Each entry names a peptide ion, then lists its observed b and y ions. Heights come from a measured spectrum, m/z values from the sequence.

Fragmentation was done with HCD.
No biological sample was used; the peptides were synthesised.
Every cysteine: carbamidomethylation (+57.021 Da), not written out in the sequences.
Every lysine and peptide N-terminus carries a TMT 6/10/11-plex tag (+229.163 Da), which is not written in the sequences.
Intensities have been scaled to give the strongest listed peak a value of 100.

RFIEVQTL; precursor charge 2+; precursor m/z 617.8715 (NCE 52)
132.10 55 y(1)
233.15 16 y(2)
386.27 87 b(1)
388.24 100 b(4)++
437.77 4 b(5)++
501.80 3 b(6)++
533.34 43 b(2)
646.42 33 b(3)
775.47 77 b(4)
874.53 7 b(5)

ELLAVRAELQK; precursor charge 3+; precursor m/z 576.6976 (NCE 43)
359.21 68 b(1)
376.28 52 y(1)
456.30 12 b(6)++
472.30 76 b(2)
487.30 20 y(6)++
491.82 2 b(7)++
504.33 35 y(2)
536.84 2 y(7)++
556.34 14 b(8)++
572.36 5 y(8)++
585.38 85 b(3)
612.88 3 b(9)++
617.42 26 y(3)
628.90 4 y(9)++
656.42 100 b(4)
676.91 4 b(10)++
685.44 12 y(10)++
746.46 13 y(4)
755.49 27 b(5)
817.50 22 y(5)
1111.67 2 b(8)
1143.70 2 y(8)
1224.75 1 b(9)
1352.81 2 b(10)

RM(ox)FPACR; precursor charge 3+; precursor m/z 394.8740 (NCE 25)
175.12 28 y(1)
193.64 28 b(1)++
252.12 32 y(4)++
267.16 17 b(2)++
335.15 15 y(2)
340.69 14 b(3)++
406.19 25 y(3)
424.74 15 b(5)++
503.24 100 y(4)
504.75 15 b(6)++
650.31 25 y(5)

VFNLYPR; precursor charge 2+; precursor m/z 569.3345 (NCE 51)
175.12 40 y(1)
272.17 28 y(2)
329.24 70 b(1)
405.22 1 y(6)++
435.24 6 y(3)
476.31 68 b(2)
548.32 4 y(4)
590.35 100 b(3)
662.36 3 y(5)
703.43 7 b(4)
809.43 4 y(6)

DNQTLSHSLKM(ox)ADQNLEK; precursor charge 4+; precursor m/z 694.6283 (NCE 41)
345.20 28 b(1)
376.28 95 y(1)
459.24 29 b(2)
505.32 100 y(2)
513.26 15 b(7)++
528.30 22 b(10)+++
556.78 27 b(8)++
577.32 6 b(11)+++
587.30 67 b(3)
613.32 7 b(9)++
639.34 9 b(13)+++
688.35 94 b(4)
732.45 28 y(4)
791.95 8 b(10)++
801.43 55 b(5)
860.50 29 y(5)
888.46 68 b(6)
958.50 5 b(13)++
975.53 10 y(6)
1046.57 10 y(7)
1112.55 6 b(8)

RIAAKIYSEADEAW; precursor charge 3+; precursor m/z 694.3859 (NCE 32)
193.64 4 b(1)++
205.10 98 y(1)
276.13 46 y(2)
386.27 4 b(1)
499.85 8 b(5)++
556.39 12 b(6)++
637.92 10 b(7)++
681.44 4 b(8)++
745.96 23 b(9)++
781.48 15 b(10)++
838.99 98 b(11)++
903.51 100 b(12)++
939.03 60 b(13)++